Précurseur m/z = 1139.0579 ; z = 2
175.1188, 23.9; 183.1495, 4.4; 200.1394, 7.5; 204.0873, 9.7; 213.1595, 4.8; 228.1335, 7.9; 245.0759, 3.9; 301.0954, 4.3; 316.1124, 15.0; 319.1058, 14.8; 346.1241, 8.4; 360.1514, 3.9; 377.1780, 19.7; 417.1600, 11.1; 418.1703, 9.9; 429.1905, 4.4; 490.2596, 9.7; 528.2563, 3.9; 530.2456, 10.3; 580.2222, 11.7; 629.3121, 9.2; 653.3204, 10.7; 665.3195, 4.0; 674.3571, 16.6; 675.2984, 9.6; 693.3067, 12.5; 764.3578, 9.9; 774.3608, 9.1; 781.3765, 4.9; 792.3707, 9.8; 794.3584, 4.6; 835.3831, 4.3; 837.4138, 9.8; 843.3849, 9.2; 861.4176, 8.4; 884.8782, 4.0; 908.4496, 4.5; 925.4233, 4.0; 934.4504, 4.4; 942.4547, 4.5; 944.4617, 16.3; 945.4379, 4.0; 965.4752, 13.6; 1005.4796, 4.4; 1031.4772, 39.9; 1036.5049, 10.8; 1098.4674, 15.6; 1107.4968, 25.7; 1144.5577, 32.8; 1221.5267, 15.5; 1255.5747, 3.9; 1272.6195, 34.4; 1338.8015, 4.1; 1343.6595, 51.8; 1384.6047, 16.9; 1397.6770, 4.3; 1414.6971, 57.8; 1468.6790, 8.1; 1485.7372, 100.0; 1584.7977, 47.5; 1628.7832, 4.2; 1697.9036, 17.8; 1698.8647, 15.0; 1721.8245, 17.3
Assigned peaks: {"175.1188": "y1", "213.1595": "internal-LV", "245.0759": "internal-DE", "316.1124": "internal-DEA", "346.1241": "internal-TDE", "360.1514": "y3-NH3", "377.1780": "y3", "417.1600": "internal-TDEA", "490.2596": "y4", "580.2222": "b5", "653.3204": "y5", "675.2984": "b6-H2O", "693.3067": "b6", "764.3578": "y6-NH3", "774.3608": "b7-H2O", "781.3765": "y6", "792.3707": "b7", "934.4504": "b9", "944.4617": "y7", "1005.4796": "b10", "1031.4772": "y8", "1144.5577": "y9", "1255.5747": "y10-NH3", "1272.6195": "y10", "1343.6595": "y11", "1397.6770": "y12-NH3", "1414.6971": "y12", "1468.6790": "y13-NH3", "1485.7372": "y13", "1584.7977": "y14", "1697.9036": "y15"}
Rank 1: YTDEALVAAAQLSYQYISDR
Confidence: 99%
Close rivals: -
Backbone bonds with an ion: 14 of 19 | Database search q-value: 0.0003 | Precursor neutral mass: 2276.101 Da

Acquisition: Protease: trypsin. Recorded on Q Exactive HF.